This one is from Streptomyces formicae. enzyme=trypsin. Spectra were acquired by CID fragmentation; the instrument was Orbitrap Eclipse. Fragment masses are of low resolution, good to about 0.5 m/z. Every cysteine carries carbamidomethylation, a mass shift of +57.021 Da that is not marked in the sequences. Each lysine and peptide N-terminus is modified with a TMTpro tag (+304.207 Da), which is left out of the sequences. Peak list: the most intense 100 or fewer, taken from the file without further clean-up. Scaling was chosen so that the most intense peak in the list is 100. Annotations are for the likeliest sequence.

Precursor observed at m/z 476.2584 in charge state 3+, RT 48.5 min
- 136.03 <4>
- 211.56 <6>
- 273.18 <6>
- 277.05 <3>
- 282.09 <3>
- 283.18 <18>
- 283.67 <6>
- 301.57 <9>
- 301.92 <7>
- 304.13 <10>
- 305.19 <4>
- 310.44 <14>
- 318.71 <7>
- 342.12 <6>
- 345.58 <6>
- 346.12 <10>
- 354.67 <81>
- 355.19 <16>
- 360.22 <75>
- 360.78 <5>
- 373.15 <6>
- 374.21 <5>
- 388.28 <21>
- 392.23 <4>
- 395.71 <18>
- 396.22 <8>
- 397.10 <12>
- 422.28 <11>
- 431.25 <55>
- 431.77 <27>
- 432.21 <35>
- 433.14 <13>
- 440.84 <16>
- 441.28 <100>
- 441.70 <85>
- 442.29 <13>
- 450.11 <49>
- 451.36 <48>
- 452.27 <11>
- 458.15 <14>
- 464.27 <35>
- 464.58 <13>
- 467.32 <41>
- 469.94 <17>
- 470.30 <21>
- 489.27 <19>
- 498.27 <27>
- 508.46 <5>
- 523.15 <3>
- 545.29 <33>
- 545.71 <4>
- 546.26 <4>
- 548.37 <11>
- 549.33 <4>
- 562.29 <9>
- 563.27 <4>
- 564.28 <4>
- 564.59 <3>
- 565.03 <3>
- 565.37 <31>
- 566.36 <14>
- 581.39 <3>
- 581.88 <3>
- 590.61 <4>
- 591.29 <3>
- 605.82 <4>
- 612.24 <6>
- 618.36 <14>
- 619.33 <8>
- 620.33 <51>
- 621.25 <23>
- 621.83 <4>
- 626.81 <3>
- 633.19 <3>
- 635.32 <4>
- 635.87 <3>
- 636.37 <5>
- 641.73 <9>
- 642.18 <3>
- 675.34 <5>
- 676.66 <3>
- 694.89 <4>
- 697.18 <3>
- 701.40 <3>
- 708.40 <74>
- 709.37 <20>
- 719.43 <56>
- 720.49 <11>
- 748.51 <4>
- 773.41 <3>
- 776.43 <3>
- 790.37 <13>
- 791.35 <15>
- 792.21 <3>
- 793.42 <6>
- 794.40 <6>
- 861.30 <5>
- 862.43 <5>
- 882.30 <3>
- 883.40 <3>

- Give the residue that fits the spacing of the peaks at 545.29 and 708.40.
  A residue mass of 163.06, that of tyrosine (Y), matches the observed gap of 163.11.

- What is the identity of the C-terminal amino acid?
  R, that is, arginine.

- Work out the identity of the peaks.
  Y immonium (136.03); y2 (304.13); y5 2+ (354.67); b5 2+ (360.22); y3 (432.21); y3 isotope (433.14); b6 2+ (441.70); p-H2O 3+ (470.30); b7-H2O 2+ (489.27); b7 2+ (498.27); y4 (545.29); b8 2+ (562.29); b4 (620.33); b4 isotope (621.25); b5-H2O (701.40); y5 (708.40); y5 isotope (709.37); b5 (719.43); b5 isotope (720.49); y6-NH3 (790.37)

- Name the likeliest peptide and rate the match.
  GNSGVYLQER - high, 99%

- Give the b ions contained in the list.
  b4, b5, b6, b7 and b8.

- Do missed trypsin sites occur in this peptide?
  No.